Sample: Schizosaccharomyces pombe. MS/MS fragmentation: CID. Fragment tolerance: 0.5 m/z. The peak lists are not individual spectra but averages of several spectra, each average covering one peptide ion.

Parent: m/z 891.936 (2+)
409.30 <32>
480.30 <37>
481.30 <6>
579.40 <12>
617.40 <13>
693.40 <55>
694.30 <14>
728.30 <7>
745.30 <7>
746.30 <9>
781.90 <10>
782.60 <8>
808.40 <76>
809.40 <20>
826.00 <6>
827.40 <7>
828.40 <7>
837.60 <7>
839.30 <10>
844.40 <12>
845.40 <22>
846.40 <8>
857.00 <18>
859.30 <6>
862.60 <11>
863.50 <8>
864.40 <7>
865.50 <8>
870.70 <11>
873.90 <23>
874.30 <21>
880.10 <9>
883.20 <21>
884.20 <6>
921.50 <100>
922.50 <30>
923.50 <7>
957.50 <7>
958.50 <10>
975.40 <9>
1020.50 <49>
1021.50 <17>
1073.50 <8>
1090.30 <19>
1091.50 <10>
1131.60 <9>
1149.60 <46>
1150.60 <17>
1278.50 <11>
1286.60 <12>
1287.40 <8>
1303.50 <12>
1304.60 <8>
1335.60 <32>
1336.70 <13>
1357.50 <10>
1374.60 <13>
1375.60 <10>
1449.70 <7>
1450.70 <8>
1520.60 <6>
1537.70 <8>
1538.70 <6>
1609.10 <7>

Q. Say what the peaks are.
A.
409.30: y3
480.30: y4
579.40: y5
693.40: y6
808.40: y7
921.50: y8
1020.50: y9
1149.60: y10
1278.50: y11
1335.60: y12
1449.70: y13
781.90: y14^2
862.60: b8
975.40: b9
1090.30: b10
1303.50: b12
1374.60: b13
1537.70: b14
1131.60: y10-H2O
617.40: b6-NH3
745.30: b7-H2O
746.30: b7-NH3
844.40: b8-H2O
845.40: b8-NH3
957.50: b9-H2O
958.50: b9-NH3
1073.50: b10-NH3
1286.60: b12-NH3
1357.50: b13-NH3
1520.60: b14-NH3
883.20: p-H2O^2
481.30: y4+i
694.30: y6+i
809.40: y7+i
846.40: b8-NH3+i
863.50: b8+i
922.50: y8+i
1021.50: y9+i
1091.50: b10+i
1150.60: y10+i
1287.40: b12-NH3+i
1304.60: b12+i
1336.70: y12+i
1375.60: b13+i
1538.70: b14+i

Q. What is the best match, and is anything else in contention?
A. YGLNGEEVLDNVAYAR, probability 0.99

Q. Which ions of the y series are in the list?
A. y3, y4, y5, y6, y7, y8, y9, y10, y11, y12, y13 and y14.

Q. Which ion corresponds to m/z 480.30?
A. The peak at m/z 480.30 is y4: the last 4 residues (AYAR), charge 1+.

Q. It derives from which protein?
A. DNA repair protein rhp51 (rhp51, P36601), residues 200 to 215.